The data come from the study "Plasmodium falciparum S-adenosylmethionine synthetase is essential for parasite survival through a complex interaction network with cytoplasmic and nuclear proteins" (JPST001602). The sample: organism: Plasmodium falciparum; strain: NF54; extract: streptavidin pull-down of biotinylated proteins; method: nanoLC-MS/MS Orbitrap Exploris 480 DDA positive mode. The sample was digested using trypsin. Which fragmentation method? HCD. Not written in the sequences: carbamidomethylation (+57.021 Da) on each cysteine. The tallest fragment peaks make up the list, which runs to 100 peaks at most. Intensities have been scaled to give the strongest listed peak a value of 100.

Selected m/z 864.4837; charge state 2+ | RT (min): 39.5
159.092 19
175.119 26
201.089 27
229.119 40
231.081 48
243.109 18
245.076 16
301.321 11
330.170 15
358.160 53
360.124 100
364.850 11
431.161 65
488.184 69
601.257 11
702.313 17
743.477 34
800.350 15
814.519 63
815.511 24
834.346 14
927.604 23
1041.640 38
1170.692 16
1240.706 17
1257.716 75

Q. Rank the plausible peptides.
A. LDEISENLATIIIQR
ID confidence: very high, 99%

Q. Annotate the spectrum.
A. 175.119 is y1, 229.119 is b2, 245.076 is internal DE, 330.170 is a3, 358.160 is b3, 743.477 is y6, 814.519 is y7, 927.604 is y8, 1041.640 is y9, 1170.692 is y10, 1257.716 is y11

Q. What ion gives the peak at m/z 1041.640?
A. The m/z 1041.640 peak is y9, meaning the last 9 residues (NLATIIIQR), charge 1+.

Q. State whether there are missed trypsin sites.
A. No site was missed.